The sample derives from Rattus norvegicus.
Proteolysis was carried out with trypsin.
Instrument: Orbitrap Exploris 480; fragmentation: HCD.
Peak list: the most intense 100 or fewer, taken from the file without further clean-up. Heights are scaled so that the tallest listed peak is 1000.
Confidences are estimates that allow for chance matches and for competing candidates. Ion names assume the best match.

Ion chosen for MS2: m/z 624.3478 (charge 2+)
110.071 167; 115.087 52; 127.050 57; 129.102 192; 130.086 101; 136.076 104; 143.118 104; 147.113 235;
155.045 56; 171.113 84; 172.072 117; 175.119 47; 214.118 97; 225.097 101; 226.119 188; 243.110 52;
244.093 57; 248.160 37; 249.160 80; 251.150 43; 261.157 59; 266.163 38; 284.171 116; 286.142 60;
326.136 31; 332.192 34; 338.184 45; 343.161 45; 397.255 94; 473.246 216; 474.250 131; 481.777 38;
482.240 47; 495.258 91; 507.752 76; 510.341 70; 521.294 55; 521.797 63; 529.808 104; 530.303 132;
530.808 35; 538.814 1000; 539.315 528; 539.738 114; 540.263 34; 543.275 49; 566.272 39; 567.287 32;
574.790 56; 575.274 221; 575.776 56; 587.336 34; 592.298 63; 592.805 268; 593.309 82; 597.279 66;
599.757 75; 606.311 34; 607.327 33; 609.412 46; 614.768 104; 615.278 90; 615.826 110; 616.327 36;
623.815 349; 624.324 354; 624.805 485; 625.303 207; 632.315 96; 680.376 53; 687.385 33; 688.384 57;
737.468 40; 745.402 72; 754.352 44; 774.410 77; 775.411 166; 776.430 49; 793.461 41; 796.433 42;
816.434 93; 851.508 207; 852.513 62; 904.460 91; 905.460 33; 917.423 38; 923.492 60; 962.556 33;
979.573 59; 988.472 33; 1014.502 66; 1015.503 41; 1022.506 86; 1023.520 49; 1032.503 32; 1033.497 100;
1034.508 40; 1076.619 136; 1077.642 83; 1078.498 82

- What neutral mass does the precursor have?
  1246.681 Da, found by subtracting 1.00728 from the m/z and multiplying the difference by 2.

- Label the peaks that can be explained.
  110.071 (H immonium); 129.102 (y1-H2O); 130.086 (y1-NH3); 147.113 (y1); 155.045 (b2-NH3); 172.072 (b2); 266.163 (y2-H2O); 284.171 (y2); 397.255 (y3); 481.777 (y8-NH3^2); 510.341 (y4); 530.303 (y9-NH3^2); 530.808 (y9-NH3^2 isotope); 538.814 (y9^2); 539.315 (y9^2 isotope); 567.287 (internal-PQNQV); 609.412 (y5); 680.376 (internal-PQNQVL); 737.468 (y6); 851.508 (y7); 852.513 (y7 isotope); 979.573 (y8); 1076.619 (y9)

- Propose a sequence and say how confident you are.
  GNPQNQVLLHK (near certain, 99%)
Looks chimeric with: VADM(ox)ALHYANK (2+), giving 171.113 (b2); 261.157 (y2); 286.142 (b3); 332.192 (y3); 495.258 (y4); 632.315 (y5); 745.402 (y6); 754.352 (b7); 816.434 (y7); 917.423 (b8); 1078.498 (y9)